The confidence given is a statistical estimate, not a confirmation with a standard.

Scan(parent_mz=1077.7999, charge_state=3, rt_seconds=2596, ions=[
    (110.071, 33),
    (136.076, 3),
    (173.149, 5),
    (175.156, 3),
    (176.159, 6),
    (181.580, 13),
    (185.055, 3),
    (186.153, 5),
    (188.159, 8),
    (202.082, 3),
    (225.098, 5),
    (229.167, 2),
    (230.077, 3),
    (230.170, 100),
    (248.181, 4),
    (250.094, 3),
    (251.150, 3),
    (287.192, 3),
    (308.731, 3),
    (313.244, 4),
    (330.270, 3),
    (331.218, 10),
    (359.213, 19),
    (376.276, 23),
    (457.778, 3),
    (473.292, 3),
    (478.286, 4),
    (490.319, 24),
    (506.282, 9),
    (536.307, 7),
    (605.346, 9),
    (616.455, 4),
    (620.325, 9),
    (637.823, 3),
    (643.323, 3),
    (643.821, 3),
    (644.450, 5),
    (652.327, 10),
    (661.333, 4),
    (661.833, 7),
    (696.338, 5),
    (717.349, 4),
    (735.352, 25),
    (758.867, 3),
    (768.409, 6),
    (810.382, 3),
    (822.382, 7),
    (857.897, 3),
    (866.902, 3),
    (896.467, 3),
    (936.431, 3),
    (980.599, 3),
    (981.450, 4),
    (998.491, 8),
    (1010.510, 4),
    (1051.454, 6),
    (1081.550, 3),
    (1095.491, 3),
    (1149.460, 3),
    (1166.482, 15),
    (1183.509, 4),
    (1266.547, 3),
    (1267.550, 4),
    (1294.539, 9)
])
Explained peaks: 110.071 H immonium; 136.076 Y immonium; 202.082 int SN; 225.098 int HS; 230.077 int ND; 230.170 whole tag; 251.150 int IH; 331.218 a1; 359.213 b1; 376.276 y1; 478.286 a2; 506.282 b2; 536.307 y2; 620.325 b3; 696.338 y3; 735.352 b4; 810.382 y4; 822.382 b5; 936.431 b6; 981.450 y6; 1051.454 b7; 1095.491 y7; 1149.460 b8-NH3; 1166.482 b8; 1266.547 a9; 1267.550 a9+i; 1294.539 b9
Candidate peptides:
- (tmt)-EFNDSNDDQIHSNNNYNGNNC(cam)C(cam)K(tmt), very high, 99%
Chemical formula: C124[13C]8H197N39[15N]2O50S2
Matched intensity: 64%
Backbone bonds with an ion: 15 of 22
Protein's organism: Plasmodium falciparum
Precursor neutral mass: 3230.378 Da

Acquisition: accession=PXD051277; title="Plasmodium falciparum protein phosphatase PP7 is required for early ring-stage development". Species of origin: Plasmodium falciparum 3D7. Conditions of this sample: strain: 3D7 DiCre PP7-HA:loxP; material: schizonts (saponin-lysed parasite pellet); medium: RPMI 1640 with Albumax II in human erythrocytes; extract: SMOAC phosphopeptide enrichment, basic reversed-phase fractionation; tmt channels: vehicle (DMSO) vs rapamycin-induced PP7 disruption, 5 each; fraction: fraction 4. Peptides were generated by digestion with trypsin. The instrument in this experiment was Orbitrap Eclipse; ions were fragmented by HCD.